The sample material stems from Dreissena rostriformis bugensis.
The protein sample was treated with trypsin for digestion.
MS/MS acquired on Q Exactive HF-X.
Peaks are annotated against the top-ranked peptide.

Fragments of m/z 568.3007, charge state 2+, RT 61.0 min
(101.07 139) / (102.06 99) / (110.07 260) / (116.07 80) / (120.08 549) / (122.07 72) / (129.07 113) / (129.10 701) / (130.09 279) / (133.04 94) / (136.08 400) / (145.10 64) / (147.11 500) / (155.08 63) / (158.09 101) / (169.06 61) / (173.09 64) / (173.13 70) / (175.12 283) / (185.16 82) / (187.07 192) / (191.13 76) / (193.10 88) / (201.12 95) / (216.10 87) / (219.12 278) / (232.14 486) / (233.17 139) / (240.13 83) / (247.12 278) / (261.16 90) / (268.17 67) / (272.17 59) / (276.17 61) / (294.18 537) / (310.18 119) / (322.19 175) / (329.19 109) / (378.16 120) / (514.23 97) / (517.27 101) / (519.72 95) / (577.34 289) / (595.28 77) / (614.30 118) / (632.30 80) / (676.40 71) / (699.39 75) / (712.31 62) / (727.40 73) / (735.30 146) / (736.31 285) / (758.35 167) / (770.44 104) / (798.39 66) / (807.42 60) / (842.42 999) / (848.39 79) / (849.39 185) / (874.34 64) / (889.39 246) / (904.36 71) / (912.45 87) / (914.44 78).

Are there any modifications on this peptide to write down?
No, there is none to report.

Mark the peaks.
147.11: y1 +K; 294.18: y2 +F; 173.09: b2 +TA; 329.19: b3 +R; 614.30: b6 +PGM; 727.40: b7 +L; 842.42: b8 +D; 129.10: y1-H2O; 130.09: y1-NH3; 276.17: y2-H2O; 155.08: b2-H2O; 145.10: a2; 699.39: a7; 514.23: internal PGMLD; 120.08: imm(F)

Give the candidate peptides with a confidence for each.
TARPGMLDFK
Estimated confidence: confident, 99%
Next best: nothing close

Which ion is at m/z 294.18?
The m/z 294.18 peak is y2, meaning the last 2 residues (FK), charge 1+.